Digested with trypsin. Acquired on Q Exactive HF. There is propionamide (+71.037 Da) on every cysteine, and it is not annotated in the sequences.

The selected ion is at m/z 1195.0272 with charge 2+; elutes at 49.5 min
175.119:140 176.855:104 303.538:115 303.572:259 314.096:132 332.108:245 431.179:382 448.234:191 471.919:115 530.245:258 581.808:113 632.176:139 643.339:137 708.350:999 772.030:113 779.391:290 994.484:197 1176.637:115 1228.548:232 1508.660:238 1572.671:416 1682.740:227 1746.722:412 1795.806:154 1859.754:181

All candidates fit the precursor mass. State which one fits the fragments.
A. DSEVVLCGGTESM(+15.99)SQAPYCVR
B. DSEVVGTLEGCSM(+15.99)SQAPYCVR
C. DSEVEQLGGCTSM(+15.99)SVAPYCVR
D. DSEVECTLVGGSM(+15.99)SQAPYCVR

Candidate A. Count of matched b and y ions: 12 for A, 9 for B, 6 for C and 8 for D.

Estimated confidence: confident
What each peak is: [(175.12, "y1"), (448.23, "y3"), (708.35, "y5"), (779.39, "y6"), (994.48, "y8"), (1228.55, "y10"), (1572.67, "y14"), (1746.72, "y15"), (332.11, "b3"), (431.18, "b4"), (530.25, "b5"), (643.34, "b6"), (1795.81, "y16-CH4SO"), (314.10, "b3-H2O")]